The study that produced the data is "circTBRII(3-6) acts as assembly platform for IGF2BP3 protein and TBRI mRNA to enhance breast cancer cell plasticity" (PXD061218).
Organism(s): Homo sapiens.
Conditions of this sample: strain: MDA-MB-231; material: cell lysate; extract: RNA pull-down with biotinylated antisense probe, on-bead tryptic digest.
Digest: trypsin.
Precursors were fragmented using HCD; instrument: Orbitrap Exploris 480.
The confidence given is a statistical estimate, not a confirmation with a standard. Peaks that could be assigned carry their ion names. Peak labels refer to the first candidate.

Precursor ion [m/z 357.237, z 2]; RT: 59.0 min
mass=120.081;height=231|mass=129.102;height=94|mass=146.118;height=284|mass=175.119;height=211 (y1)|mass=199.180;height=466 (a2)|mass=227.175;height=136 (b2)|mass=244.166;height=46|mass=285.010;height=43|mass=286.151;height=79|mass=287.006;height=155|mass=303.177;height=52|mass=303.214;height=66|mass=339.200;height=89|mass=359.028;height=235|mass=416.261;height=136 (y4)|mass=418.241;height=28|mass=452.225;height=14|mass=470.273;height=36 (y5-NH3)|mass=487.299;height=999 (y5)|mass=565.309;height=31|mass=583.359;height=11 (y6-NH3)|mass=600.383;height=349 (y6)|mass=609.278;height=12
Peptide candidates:
- ILAVAAR, likely